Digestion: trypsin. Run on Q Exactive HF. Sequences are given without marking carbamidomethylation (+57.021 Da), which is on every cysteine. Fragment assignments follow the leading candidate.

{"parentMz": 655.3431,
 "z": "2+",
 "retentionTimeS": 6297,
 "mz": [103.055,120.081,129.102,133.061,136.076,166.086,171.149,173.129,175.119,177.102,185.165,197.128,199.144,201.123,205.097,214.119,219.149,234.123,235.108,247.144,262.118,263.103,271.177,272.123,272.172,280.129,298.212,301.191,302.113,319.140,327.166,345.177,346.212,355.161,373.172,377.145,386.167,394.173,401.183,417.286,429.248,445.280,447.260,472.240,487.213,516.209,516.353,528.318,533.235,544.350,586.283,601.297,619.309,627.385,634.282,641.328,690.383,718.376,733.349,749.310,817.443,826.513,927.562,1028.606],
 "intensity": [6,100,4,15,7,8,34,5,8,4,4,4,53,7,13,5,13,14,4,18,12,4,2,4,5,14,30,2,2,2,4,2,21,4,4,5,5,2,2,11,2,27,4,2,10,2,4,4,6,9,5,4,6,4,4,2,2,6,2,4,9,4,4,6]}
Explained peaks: 133.061 [y2 +GG]; 280.129 [y3 +F]; 394.173 [y4 +N]; 199.144 [b2 +VV]; 298.212 [b3 +V]; 445.280 [b4 +F]; 544.350 [b5 +V]; 817.443 [b8 +TDG]; 262.118 [y3-H2O]; 377.145 [y4-NH3]; 533.235 [y6-NH3]; 749.310 [y8-NH3]; 627.385 [b6-H2O]; 171.149 [a2]; 417.286 [a4]; 516.353 [a5]; 173.129 [internal VT-CO]; 177.102 [internal FG-CO]; 201.123 [internal VT]; 205.097 [internal FG]; 214.119 [internal VN]; 219.149 [internal VF-CO]; 247.144 [internal VF]; 272.123 [internal DGV]; 319.140 [internal NFG]; 346.212 [internal VVF]; 373.172 [internal VTDG]; 386.167 [internal DGVN]; 447.260 [internal VFVT]; 120.081 [F immonium]
Top hit: VVVFVTDGVNFGG [high]
PTMs: none | Formula: C61H92N14O18 | Calculated mass: 1308.6714 Da | Matched intensity: 74% | Bond coverage: 8 of 12 | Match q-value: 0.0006 | Protein: Matrilin-3 (MATN3, A0A2B4SV97) | Position in protein: 136-148 | Taxon: Stylophora pistillata | Observed mass: 1308.672 Da | Peptide ends: one end was not made by the enzyme